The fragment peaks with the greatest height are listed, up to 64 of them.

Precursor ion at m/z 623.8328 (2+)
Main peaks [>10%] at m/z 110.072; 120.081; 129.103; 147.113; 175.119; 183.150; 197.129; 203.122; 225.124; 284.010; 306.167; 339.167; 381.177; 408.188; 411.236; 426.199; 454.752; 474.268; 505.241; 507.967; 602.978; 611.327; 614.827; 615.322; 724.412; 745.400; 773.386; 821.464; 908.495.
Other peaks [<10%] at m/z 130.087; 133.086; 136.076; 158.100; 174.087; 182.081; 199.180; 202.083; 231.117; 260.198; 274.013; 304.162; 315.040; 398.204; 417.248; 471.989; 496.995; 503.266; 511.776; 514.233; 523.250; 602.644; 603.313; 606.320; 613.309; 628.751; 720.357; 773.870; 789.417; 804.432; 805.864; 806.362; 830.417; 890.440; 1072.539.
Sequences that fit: {"[Gln->pyro-Glu]-QLNSPLHGLER": 0.99}
Calculated monoisotopic mass: 1245.6466 Da; Matched intensity: 70%; Source protein: tRNA wybutosine-synthesizing protein 4 (LCMT2, O60294); Residues: 237-247; Organism: Homo sapiens; Precursor neutral mass: 1245.651 Da; Order taken from the database: Q1-L2
Fragment annotation: 110.072 = imm H | 174.087 = internal NS-CO | 175.119 = y1 | 197.129 = a2 | 202.083 = internal NS | 225.124 = b2 | 304.162 = y2 | 306.167 = y5^2+ | 339.167 = b3 | 398.204 = a4 | 408.188 = b4-H2O | 411.236 = y7^2+ | 417.248 = y3 | 426.199 = b4 | 454.752 = y8^2+ | 474.268 = y4 | 505.241 = b5-H2O | 511.776 = y9^2+ | 523.250 = b5 | 611.327 = y5 | 614.827 = precursor-H2O^2+ | 615.322 = precursor-NH3^2+ | 724.412 = y6 | 804.432 = y7-NH3 | 821.464 = y7 | 830.417 = b8 | 908.495 = y8 | 1072.539 = b10

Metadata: The origin of the sample is Homo sapiens. Digestion protease: trypsin. Fragmentation method: HCD.